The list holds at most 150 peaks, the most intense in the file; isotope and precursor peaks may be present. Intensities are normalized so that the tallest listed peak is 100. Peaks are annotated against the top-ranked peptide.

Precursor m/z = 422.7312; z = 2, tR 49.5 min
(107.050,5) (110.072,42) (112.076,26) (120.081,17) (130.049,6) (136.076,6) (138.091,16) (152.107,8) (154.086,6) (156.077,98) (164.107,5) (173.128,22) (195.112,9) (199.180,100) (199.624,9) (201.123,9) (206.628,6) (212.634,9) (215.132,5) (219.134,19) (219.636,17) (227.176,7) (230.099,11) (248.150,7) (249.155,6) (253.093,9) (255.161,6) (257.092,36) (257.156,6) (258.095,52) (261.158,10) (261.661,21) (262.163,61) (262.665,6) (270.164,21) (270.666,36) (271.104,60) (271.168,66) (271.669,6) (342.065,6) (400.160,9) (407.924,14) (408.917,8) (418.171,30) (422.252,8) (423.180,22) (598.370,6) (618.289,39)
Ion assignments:
  156.077 y1 +H
  271.104 y2 +D
  418.171 y3 +F
  618.289 y5 +SL
  227.176 b2 +LI
  253.093 y2-18
  400.160 y3-18
  199.180 a2
  173.128 internal IS-28
  201.123 internal IS
  261.158 internal LF
  110.072 immonium H
  120.081 immonium F
Suggested sequence: LISLFDH (0.45) or ILSIFDH (0.45)
I/L variants: identical fragment masses.
Neutral mass: 843.448 Da

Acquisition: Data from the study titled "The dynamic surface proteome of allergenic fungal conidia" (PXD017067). Live conidia washed in ammonium bicarbonate, shaved with trypsin for 5 min, filtered and dried; secreted proteins purified by C4 SPE and digested. Nano-RSLC C18 reversed-phase, Q Exactive Plus/HF, positive mode, Top10 DDA with HCD. Protease for the digest: trypsin.